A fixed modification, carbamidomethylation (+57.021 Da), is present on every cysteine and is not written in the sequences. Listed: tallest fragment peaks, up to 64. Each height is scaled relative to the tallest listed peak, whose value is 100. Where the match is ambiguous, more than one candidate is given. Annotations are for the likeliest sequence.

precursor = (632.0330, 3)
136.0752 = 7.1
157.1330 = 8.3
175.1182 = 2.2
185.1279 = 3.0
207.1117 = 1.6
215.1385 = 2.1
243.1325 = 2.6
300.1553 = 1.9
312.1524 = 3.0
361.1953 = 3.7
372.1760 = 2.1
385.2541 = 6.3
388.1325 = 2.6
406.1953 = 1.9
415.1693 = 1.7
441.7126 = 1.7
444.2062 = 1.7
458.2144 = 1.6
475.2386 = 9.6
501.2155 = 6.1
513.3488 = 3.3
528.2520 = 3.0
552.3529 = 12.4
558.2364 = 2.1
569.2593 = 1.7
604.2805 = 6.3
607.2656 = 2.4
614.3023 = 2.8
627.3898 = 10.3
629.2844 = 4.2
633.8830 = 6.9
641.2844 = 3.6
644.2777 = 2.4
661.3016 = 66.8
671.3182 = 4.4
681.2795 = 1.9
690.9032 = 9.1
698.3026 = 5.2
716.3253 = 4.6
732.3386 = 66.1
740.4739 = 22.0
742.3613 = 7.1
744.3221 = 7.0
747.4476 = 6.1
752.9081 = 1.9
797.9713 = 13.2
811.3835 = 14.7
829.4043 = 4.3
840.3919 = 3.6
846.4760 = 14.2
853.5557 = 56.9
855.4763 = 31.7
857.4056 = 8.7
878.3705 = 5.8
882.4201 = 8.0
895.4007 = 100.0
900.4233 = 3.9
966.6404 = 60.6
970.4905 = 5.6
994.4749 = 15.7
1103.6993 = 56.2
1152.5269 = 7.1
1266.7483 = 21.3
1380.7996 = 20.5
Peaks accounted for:
136.0752: imm(Y)
157.1330: a2
175.1182: y1
185.1279: b2
215.1385: TL internal
300.1553: b3
385.2541: y3
415.1693: NYH internal
444.2062: DTLN internal
513.3488: y4
528.2520: LNYH internal
552.3529: y9++
627.3898: y5
633.8830: y10++
690.9032: y11++
740.4739: y6
747.4476: y12++
797.9713: y13++
846.4760: y14-H2O++
853.5557: y7
855.4763: y14++
966.6404: y8
1103.6993: y9
1380.7996: y11
Assignment: ALDTLNYHLLLNKPIR
Conf.: confident
Modifications: none; Molecular formula: C87H144N24O23; Error: -3.4 ppm; Matched intensity: 46%; Backbone bonds with an ion: 13 of 15; Stretches of unproven order: A1-L2, P14-I15

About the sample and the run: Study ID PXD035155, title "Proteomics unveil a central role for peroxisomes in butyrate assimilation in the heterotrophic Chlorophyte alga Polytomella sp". This sample is of Polytomella sp. SAG 198.80 origin. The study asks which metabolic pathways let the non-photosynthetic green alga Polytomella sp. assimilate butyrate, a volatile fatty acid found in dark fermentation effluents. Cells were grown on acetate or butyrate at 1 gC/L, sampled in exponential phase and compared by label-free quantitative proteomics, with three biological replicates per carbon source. Protease for the digest: trypsin. The peptides were measured on Q Exactive HF.